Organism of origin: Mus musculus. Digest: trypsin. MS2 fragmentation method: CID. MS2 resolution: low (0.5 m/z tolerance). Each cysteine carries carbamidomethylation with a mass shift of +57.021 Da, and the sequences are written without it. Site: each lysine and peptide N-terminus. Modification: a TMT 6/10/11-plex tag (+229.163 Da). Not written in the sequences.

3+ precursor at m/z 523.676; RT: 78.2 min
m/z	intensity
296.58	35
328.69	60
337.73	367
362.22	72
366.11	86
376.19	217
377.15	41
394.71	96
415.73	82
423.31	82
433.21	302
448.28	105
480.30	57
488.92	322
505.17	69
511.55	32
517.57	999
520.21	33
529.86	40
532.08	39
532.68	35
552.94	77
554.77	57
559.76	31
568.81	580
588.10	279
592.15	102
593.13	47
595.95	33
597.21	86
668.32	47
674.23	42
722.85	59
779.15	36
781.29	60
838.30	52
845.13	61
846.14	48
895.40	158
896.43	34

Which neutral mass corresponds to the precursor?
Take the m/z, subtract 1.00728, multiply what remains by 3, and you get 1568.006 Da.

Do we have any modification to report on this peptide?
None to report.

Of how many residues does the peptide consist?
It has 12 residues.

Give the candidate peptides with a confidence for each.
IILVIGGPGSGK 0.99

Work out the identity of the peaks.
376.19 y1 +K, 433.21 y2 +G, 520.21 y3 +S, 674.23 y5 +PG, 337.73 y5^2+, 366.11 y6^2+ +G, 394.71 y7^2+ +G, 668.32 b4, 781.29 b5 +I, 838.30 b6 +G, 895.40 b7 +G, 448.28 b7^2+, 568.81 b10^2+ +PGS, 597.21 b11^2+ +G, 588.10 b11-18^2+, 517.57 parent-18^3+, 377.15 y1 13C, 896.43 b7 13C